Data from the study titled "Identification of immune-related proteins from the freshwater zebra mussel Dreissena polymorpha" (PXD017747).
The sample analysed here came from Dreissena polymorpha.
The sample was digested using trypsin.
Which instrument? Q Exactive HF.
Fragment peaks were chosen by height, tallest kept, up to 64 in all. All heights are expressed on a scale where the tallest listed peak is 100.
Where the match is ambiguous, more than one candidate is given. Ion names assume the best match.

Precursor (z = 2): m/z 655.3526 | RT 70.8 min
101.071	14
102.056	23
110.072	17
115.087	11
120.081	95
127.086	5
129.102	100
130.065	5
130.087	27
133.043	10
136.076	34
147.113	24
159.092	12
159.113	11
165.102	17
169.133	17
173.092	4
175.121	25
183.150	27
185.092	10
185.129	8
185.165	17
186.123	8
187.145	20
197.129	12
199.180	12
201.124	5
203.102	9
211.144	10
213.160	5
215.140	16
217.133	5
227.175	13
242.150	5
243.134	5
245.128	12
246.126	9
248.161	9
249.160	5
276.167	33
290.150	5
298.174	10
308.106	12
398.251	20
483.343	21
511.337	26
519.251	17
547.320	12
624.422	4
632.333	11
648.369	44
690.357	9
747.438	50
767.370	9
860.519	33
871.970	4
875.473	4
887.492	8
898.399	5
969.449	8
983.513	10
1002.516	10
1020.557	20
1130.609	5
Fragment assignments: [(115.087, "a2"), (120.081, "imm(F)"), (133.043, "imm(C(cam))"), (175.121, "y1"), (276.167, "y2"), (290.150, "b3"), (547.320, "y5"), (648.369, "y6"), (747.438, "y7"), (860.519, "y8"), (1020.557, "y9")]
Leading candidate: AAFC[Carbamidomethyl]LVTSALTR (0.99)
Elemental formula: C57H96N16O17S
Error: +3.5 ppm
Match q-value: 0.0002
Protein match: Uncharacterized protein (DPMN_101704, A0A9D4LI85)
Protein positions: 476-487
Taxon: Dreissena polymorpha
Measured neutral mass: 1308.691 Da